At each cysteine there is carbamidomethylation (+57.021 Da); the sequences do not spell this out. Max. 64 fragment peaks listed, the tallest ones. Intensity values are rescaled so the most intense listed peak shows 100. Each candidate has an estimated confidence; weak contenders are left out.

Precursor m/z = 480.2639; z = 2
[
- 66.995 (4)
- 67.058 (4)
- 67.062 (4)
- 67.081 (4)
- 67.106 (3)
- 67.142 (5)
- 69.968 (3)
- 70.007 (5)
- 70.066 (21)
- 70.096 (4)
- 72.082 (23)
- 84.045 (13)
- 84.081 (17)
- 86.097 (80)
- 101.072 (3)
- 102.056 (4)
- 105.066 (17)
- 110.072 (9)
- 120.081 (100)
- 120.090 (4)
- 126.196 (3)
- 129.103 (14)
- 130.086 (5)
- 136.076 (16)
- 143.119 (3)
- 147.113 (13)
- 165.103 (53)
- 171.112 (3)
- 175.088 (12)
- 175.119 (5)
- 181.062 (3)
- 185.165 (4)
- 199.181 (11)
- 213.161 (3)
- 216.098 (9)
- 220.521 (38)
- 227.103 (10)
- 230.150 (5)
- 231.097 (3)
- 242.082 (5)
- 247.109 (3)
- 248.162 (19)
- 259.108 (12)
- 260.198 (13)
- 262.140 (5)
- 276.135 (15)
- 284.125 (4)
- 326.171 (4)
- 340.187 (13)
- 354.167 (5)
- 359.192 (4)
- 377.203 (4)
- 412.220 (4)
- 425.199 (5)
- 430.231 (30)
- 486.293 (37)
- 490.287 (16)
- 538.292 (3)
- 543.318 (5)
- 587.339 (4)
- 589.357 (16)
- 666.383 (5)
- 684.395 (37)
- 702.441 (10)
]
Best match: FQPTPEIK
How sure: very high, 99%
PTMs: none
Molecular formula: C45H70N10O13
Monoisotopic mass: 958.5124 Da
Precursor error: +0.9 ppm
Backbone bonds with an ion: 5 of 7
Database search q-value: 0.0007
Organism: Drosophila melanogaster
Precursor neutral mass: 958.513 Da
Residues the ladder does not order: F1-Q2, P5-E6
Labelled peaks:
[
- 66.995 (4) <?>
- 67.058 (4) <?>
- 67.062 (4) <?>
- 67.081 (4) <?>
- 67.106 (3) <?>
- 67.142 (5) <?>
- 69.968 (3) <?>
- 70.007 (5) <?>
- 70.066 (21) <Imm-P>
- 70.096 (4) <?>
- 72.082 (23) <?>
- 84.045 (13) <Imm-E-H2O>
- 84.081 (17) <Imm-K-NH3>
- 86.097 (80) <Imm-L/I>
- 101.072 (3) <Imm-Q>
- 102.056 (4) <Imm-E>
- 105.066 (17) <?>
- 110.072 (9) <?>
- 120.081 (100) <Imm-F>
- 120.090 (4) <?>
- 126.196 (3) <?>
- 129.103 (14) <y1-H2O>
- 130.086 (5) <y1-NH3>
- 136.076 (16) <?>
- 143.119 (3) <?>
- 147.113 (13) <y1>
- 165.103 (53) <?>
- 171.112 (3) <?>
- 175.088 (12) <?>
- 175.119 (5) <?>
- 181.062 (3) <?>
- 185.165 (4) <?>
- 199.181 (11) <?>
- 213.161 (3) <?>
- 216.098 (9) <?>
- 220.521 (38) <?>
- 227.103 (10) <internal PE>
- 230.150 (5) <?>
- 231.097 (3) <?>
- 242.082 (5) <?>
- 247.109 (3) <?>
- 248.162 (19) <?>
- 259.108 (12) <b2-NH3>
- 260.198 (13) <y2>
- 262.140 (5) <?>
- 276.135 (15) <b2>
- 284.125 (4) <?>
- 326.171 (4) <?>
- 340.187 (13) <internal PEI>
- 354.167 (5) <?>
- 359.192 (4) <?>
- 377.203 (4) <?>
- 412.220 (4) <?>
- 425.199 (5) <?>
- 430.231 (30) <?>
- 486.293 (37) <y4>
- 490.287 (16) <?>
- 538.292 (3) <internal PTPEI>
- 543.318 (5) <?>
- 587.339 (4) <y5>
- 589.357 (16) <?>
- 666.383 (5) <y6-H2O>
- 684.395 (37) <y6>
- 702.441 (10) <?>
]

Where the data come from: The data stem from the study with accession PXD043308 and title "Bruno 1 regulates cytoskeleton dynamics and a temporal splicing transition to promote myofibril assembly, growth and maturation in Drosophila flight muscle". Source organism: Drosophila melanogaster. The peptides come from proteins digested with trypsin. Acquired on Q Exactive HF with HCD.